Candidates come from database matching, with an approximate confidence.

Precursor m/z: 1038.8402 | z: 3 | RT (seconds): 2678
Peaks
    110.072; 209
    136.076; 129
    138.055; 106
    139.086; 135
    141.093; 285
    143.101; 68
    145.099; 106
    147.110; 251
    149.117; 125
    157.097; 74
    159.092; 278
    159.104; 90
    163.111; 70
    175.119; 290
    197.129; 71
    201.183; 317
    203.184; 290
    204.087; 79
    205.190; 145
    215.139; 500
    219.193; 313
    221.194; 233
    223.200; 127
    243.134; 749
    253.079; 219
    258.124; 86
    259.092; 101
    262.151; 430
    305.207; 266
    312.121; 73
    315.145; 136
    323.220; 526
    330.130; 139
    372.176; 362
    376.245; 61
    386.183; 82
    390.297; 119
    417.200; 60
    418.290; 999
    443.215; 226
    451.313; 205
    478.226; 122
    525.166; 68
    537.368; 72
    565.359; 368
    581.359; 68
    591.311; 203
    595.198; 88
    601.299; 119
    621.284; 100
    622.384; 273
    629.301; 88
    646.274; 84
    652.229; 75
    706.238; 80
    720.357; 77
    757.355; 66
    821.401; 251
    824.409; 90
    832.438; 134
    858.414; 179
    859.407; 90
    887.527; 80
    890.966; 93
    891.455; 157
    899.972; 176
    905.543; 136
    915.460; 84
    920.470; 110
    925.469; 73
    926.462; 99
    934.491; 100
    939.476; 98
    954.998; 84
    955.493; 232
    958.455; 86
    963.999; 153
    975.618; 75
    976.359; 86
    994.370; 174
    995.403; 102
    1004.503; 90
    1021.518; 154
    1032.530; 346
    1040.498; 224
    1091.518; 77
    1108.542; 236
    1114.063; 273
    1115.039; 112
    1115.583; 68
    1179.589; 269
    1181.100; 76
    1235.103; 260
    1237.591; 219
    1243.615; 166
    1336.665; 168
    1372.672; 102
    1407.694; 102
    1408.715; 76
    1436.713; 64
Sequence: (itraq8)-LEEAWQMYHQSGIESTVTELSESR 0.99
Theoretical neutral mass: 3113.4918 Da | Explained intensity: 19% | Backbone bonds with an ion: 12 of 23 | Protein match: Laminin subunit gamma-1 (C7M84_012048, A0A3R7NXU5) | Neutral mass: 3113.499 Da
Fragment matches: 175.119 is y(1), 262.151 is y(2), 478.226 is y(4), 591.311 is y(5), 720.357 is y(6), 821.401 is y(7), 920.470 is y(8), 1021.518 is y(9), 1108.542 is y(10), 1237.591 is y(11), 1407.694 is y(13), 1091.518 is y(19)^2, 312.121 is int EEA-H2O, 330.130 is int EEA, 386.183 is int AWQ, 417.200 is int ESTV, 110.072 is imm H, 136.076 is imm Y, 159.092 is imm W

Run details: Biological source: Penaeus vannamei. Experimental condition: material: hepatopancreas; treatment: white spot syndrome virus infection; time: 12 h post infection. Enzyme used for proteolysis: trypsin. Instrument = Q Exactive HF.